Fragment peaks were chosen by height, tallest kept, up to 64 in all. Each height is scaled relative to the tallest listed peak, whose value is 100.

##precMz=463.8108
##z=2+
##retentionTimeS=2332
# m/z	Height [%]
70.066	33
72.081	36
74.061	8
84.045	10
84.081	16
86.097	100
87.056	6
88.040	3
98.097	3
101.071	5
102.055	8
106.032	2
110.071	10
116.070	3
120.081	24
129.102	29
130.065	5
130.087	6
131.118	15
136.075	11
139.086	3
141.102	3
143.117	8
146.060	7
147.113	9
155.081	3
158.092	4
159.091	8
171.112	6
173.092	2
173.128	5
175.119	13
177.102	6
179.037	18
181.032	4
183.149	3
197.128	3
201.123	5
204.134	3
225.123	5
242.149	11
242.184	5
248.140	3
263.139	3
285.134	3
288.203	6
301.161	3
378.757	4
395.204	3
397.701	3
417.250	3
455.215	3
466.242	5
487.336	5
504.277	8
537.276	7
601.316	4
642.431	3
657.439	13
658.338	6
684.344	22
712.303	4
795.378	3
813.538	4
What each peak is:
V immonium	72.081
K-NH3 immonium	84.081
L/I immonium	86.097
y1-H2O	129.102
y1-NH3	130.087
a2	143.117
y1	147.113
b2	171.112
internal-GIA	242.149
a3	242.184
y7^2	378.757
y4	487.336
y6	657.439
Proposed peptide: LGVGIALRK
Chance of being right: 0.80
Measured neutral mass: 925.607 Da

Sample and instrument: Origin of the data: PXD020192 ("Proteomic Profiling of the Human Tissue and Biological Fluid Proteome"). The sample originates from Homo sapiens. Experimental condition: material: medulla oblongata; clinical group: normal. Proteolysis was carried out with trypsin. These are HCD spectra acquired on Q Exactive HF.